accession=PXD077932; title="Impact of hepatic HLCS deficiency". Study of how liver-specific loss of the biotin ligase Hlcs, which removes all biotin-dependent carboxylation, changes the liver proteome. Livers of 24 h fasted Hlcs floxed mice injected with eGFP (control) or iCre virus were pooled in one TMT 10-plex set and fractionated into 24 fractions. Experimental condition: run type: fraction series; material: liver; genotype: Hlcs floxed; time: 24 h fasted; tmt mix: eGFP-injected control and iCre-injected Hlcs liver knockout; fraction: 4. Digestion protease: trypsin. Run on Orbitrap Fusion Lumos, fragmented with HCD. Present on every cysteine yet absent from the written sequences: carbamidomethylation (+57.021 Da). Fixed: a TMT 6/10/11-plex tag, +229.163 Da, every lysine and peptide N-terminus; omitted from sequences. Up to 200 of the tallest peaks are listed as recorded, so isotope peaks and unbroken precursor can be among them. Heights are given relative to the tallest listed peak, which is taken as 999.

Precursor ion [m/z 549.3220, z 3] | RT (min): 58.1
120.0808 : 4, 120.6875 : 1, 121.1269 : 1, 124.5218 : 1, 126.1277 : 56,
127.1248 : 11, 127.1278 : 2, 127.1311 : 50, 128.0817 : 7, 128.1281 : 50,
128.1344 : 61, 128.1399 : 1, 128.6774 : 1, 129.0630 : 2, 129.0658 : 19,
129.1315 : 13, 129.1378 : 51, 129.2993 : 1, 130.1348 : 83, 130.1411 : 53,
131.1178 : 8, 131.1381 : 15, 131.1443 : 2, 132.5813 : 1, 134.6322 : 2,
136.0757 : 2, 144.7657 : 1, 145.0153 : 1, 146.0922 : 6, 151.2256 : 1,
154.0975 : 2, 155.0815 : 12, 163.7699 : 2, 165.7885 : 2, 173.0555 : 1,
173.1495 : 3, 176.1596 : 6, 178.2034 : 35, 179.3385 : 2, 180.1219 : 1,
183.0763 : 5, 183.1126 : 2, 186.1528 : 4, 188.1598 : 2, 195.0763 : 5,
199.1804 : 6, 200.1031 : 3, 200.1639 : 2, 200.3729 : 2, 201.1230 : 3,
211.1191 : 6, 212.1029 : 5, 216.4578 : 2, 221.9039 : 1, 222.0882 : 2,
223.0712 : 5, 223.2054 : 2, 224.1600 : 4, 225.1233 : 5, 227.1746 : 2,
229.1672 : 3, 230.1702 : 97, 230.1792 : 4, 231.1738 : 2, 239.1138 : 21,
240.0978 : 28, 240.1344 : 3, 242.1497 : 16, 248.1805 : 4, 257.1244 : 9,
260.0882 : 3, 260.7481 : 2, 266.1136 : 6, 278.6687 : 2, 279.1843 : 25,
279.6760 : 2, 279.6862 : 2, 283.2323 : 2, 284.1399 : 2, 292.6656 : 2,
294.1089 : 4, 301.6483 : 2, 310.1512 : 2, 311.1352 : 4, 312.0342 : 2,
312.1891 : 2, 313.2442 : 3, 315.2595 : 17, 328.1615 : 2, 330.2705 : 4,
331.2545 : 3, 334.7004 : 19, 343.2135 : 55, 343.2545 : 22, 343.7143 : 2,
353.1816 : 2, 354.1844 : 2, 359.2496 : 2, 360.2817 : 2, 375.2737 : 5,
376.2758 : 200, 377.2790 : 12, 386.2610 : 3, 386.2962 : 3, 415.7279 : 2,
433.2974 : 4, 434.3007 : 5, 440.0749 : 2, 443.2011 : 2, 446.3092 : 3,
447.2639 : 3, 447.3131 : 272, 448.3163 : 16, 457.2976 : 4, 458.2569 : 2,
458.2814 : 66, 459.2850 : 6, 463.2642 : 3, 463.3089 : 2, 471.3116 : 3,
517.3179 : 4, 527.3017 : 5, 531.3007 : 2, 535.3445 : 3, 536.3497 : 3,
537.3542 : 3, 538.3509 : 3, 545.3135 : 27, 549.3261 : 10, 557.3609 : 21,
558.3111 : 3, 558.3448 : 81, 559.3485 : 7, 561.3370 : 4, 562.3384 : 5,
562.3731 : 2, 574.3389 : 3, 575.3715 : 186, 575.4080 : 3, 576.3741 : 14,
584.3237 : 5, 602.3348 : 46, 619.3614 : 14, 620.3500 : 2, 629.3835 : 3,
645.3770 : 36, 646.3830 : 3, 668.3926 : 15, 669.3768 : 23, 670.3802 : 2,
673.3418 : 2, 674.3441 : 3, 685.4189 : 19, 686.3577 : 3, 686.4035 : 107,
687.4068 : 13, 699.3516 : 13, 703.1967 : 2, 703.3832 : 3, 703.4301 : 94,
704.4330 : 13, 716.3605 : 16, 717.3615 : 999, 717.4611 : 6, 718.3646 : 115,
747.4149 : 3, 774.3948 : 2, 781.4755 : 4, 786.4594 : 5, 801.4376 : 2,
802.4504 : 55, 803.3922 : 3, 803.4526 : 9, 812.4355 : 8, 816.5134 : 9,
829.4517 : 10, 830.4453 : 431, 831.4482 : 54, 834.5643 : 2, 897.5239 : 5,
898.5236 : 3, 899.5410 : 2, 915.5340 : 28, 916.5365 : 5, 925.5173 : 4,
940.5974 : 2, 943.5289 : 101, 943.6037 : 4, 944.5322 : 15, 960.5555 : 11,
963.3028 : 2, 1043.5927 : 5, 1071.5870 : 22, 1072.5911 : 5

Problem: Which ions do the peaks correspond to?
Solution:
y1 376.28
y2 447.31
y2++ 224.16
y3 575.37
y4 703.43
y5 816.51
b1 343.25
b2 458.28
b3 545.31
b4 602.33
b5 717.36
b6 830.45
b7 943.53
b8 1071.59
y1-NH3 359.25
y3-H2O 557.36
y3-NH3 558.34
y3-NH3++ 279.68
y4-H2O 685.42
y4-NH3 686.40
b3-H2O 527.30
b4-H2O 584.32
b5-H2O 699.35
b6-H2O 812.44
b7-H2O 925.52
a1 315.26
a3 517.32
a4 574.34
a6 802.45
a7 915.53
a8 1043.59
precursor+++ 549.33
internal GD 173.06
internal LL-CO 199.18
internal QA 200.10
internal LL 227.17
internal LQ 242.15
internal QQ 257.12
internal DSG 260.09
internal QQA 328.16
whole tag 230.17
reporter ion 126.13
reporter ion 127.12
reporter ion 127.13
reporter ion 127.13
reporter ion 128.13
reporter ion 128.13
reporter ion 128.14
reporter ion 129.13
reporter ion 129.14
reporter ion 130.13
reporter ion 130.14
reporter ion 131.14
reporter ion 131.14
whole tag iso1 231.17
y1 iso1 377.28
y2 iso1 448.32
b2 iso1 459.29
y3-NH3 iso1 559.35
y3 iso1 576.37
y4-NH3 iso1 687.41
y4 iso1 704.43
b5 iso1 718.36
a6 iso1 803.45
b6 iso1 831.45
a7 iso1 916.54
b7 iso1 944.53
b8 iso1 1072.59

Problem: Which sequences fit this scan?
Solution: LDSGDLLQQAK, 0.99